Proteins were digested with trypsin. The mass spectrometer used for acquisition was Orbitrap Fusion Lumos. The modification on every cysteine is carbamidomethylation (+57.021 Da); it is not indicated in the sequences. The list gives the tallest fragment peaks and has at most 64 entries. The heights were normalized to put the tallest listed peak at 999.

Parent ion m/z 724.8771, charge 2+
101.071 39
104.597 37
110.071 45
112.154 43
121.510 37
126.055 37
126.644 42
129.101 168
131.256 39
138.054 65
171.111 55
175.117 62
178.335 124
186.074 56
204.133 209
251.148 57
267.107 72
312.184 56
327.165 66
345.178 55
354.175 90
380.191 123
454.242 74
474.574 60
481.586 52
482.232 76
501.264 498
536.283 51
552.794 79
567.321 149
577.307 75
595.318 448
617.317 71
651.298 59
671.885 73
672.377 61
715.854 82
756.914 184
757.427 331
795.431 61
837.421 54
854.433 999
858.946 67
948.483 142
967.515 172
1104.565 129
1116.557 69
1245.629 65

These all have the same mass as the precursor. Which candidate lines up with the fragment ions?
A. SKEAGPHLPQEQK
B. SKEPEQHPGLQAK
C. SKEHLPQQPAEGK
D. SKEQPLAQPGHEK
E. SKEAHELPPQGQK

Answer: C
b and y ions matched: 5 for A, 4 for B, 12 for C, 4 for D and 4 for E.

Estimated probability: 99%
Labelled peaks: immonium Q (101.071), immonium H (110.071), y1-18 (129.101), y2 (204.133), int. HL (251.148), int. EH (267.107), b3-18 (327.165), b3 (345.178), int. PQQ (354.175), int. EHL (380.191), a4 (454.242), b4 (482.232), y5 (501.264), y10^2 (552.794), a5 (567.321), b5-18 (577.307), b5 (595.318), y11^2 (617.317), y8 (854.433), b8 (948.483), y9 (967.515), y10 (1104.565), b11 (1245.629)